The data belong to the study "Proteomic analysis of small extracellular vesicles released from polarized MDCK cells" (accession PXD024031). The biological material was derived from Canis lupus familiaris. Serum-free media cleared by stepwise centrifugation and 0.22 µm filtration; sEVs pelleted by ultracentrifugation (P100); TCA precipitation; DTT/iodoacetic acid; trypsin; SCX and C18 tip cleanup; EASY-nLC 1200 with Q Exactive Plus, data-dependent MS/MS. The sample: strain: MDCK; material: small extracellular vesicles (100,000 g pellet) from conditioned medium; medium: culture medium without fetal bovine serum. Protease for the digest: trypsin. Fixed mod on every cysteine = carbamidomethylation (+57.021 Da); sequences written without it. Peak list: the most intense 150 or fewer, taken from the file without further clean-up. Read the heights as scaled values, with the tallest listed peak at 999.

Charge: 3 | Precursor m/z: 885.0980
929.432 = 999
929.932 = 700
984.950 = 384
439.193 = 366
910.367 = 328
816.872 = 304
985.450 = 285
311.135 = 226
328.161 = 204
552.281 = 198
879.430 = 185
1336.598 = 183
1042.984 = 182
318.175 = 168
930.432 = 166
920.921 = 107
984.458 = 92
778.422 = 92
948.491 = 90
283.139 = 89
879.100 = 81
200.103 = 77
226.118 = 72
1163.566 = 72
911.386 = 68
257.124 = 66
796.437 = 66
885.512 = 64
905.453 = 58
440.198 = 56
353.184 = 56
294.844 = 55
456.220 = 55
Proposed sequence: QAQQIVQPQGPAAGGPSKPGCYDNGK
Match probability: 90%
Mods: only the fixed ones | Chemical formula: C112H177N35O38S | Mass error: +0.3 ppm | Bond coverage: 9 of 25 | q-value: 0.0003 | Neutral mass: 2652.272 Da
Assignments: 200.103 [b2] | 226.118 [int QP] | 257.124 [int QQ] | 283.139 [int PQG] | 311.135 [b3-NH3] | 318.175 [y3] | 328.161 [b3] | 439.193 [b4-NH3] | 440.198 [b4-NH3 isotope] | 456.220 [b4] | 552.281 [b5-NH3] | 778.422 [b7-H2O] | 796.437 [b7] | 816.872 [y17^2] | 879.100 [precursor-H2O^3] | 879.430 [precursor-NH3^3] | 910.367 [y8] | 920.921 [y19-NH3^2] | 929.432 [y19^2] | 929.932 [y19^2 isotope] | 930.432 [y19^2 2nd isotope] | 984.458 [y20-H2O^2] | 984.950 [y20-NH3^2] | 985.450 [y20-NH3^2 isotope] | 1042.984 [y21^2] | 1163.566 [y23^2] | 1336.598 [y13]